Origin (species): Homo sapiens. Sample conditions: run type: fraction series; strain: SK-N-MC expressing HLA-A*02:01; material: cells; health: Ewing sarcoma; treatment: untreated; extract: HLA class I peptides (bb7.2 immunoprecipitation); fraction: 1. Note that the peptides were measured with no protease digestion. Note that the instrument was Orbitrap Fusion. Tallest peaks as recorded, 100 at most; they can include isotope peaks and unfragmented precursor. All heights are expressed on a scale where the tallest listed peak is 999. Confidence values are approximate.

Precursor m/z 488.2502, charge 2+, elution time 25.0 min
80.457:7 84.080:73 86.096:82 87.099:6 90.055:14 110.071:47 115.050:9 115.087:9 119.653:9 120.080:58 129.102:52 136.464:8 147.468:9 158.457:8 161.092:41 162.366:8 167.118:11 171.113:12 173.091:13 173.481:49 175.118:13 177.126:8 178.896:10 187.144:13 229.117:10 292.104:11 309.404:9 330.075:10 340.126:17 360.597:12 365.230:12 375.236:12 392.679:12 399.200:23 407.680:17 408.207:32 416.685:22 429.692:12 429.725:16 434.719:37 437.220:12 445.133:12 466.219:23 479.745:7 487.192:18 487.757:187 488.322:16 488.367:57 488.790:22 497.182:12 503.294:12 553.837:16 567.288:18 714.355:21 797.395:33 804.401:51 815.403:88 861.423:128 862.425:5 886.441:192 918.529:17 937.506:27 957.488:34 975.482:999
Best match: KVHSDFTAA 99%
Formula: C43H66N12O14 | Explained intensity: 61% | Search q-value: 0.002 | Precursor neutral mass: 974.486 Da
Explained peaks: 84.080 -> imm(K-NH3), 90.055 -> y1, 110.071 -> imm(H), 120.080 -> imm(F), 161.092 -> y2, 340.126 -> internal HSD, 365.230 -> b3, 399.200 -> b7-H2O^2, 408.207 -> b7^2, 434.719 -> b8-H2O^2, 487.192 -> internal HSDF, 567.288 -> b5, 714.355 -> b6, 797.395 -> b7-H2O, 815.403 -> b7, 886.441 -> b8, 975.482 -> parent